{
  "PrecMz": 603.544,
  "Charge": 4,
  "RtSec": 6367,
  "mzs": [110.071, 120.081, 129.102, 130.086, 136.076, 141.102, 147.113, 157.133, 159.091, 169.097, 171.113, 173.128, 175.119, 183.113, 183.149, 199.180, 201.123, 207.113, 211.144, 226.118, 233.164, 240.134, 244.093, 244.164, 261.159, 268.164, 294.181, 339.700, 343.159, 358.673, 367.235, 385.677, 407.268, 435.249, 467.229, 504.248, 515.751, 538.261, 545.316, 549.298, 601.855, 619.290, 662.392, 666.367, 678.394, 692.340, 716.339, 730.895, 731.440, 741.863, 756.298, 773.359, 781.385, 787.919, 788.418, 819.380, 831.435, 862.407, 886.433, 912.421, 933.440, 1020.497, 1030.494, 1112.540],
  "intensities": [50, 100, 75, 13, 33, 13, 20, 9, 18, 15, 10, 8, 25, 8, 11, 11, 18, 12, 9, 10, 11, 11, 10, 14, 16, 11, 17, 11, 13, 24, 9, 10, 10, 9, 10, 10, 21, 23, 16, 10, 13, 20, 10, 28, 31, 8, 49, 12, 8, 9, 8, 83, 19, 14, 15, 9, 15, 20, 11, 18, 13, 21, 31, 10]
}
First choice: EKEEYHLADLASLMDKAYER (confidence 90%)
Molecular formula: C105H163N27O36S
Theoretical neutral mass: 2410.1475 Da
Matched intensity: 20%
Backbone bonds with an ion: 8 of 19
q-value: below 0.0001
Measured neutral mass: 2410.147 Da
Assigned peaks: 110.071 is H immonium | 136.076 is Y immonium | 175.119 is y(1) | 240.134 is b(2)-H2O | 467.229 is y(3) | 504.248 is y(8)-H2O^2 | 538.261 is y(4) | 666.367 is y(5) | 741.863 is y(13)^2 | 781.385 is y(6) | 912.421 is y(7) | 1112.540 is y(9)

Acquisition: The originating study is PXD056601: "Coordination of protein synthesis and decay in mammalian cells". Species sampled: Mus musculus. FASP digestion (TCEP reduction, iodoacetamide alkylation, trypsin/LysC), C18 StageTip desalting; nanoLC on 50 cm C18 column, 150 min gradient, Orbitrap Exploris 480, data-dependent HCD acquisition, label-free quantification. The digesting enzyme was trypsin. Instrument used: Orbitrap Exploris 480. Fragmentation used: HCD.